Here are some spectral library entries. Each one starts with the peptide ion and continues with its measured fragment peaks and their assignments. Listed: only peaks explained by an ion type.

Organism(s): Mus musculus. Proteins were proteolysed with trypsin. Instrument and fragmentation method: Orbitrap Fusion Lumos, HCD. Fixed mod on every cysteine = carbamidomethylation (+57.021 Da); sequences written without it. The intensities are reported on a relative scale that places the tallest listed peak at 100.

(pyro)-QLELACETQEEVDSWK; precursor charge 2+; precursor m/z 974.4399
159.09	19	imm W
185.13	9	internal-LA
197.13	48	a2
215.14	18	internal-LE-CO
225.12	31	b2
240.10	9	internal-QE-H2O
241.08	14	internal-EE-H2O
243.14	14	internal-LE
258.11	9	internal-QE
259.09	9	internal-EE
290.08	17	internal-CE
326.17	10	a3
333.19	15	y2
354.17	100	b3
420.23	28	y3
439.25	22	a4
467.25	62	b4
535.25	34	y4
538.29	42	b5
634.32	21	y5
763.36	24	y6
892.40	30	y7
1020.46	10	y8
1121.51	33	y9
1250.56	25	y10
1251.57	29	y10 13C
1393.56	16	y11-NH3
1410.60	28	y11
1411.60	36	y11 13C
1481.62	17	y12
1482.63	23	y12 13C
Confidence: 0.99

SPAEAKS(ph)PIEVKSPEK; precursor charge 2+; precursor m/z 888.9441
147.11	21	y1
157.10	32	a2
185.09	42	b2
200.14	18	internal-AK
238.12	31	b3-H2O
256.13	21	b3
298.14	25	internal-PAE
369.18	29	internal-PAEA
373.21	100	y3
385.17	51	b4
442.23	25	y4-H2O
456.21	48	b5
460.24	45	y4
584.31	31	b6
588.33	17	y5
687.40	30	y6
816.45	23	y7
839.95	35	parent-H3PO4(2+)
1026.58	40	y9
1095.59	50	y10-H3PO4
Confidence: 0.99

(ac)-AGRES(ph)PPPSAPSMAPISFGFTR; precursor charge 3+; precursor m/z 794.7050
157.10	8	internal-PS-CO
167.08	10	internal-PS-H2O
175.12	10	y1
185.09	12	internal-PS
298.12	8	internal-PSM-H2O
316.13	8	internal-PSM
387.17	6	internal-APSM
462.75	7	y8(2+)
480.26	5	y4
525.24	30	b5-H3PO4
622.30	8	b6-H3PO4
623.22	8	b5
627.32	8	y5
714.36	24	y6
827.44	9	y7
907.47	6	y8-NH3
924.49	100	y8
974.46	8	b10-H3PO4
983.40	8	b9-H2O
995.53	21	y9
1044.45	6	a10
1054.43	20	b10-H2O
1072.45	19	b10
1213.60	13	y11
1238.52	8	b12-H2O
1310.66	14	y12
1360.62	5	b14-H3PO4
Confidence: 0.99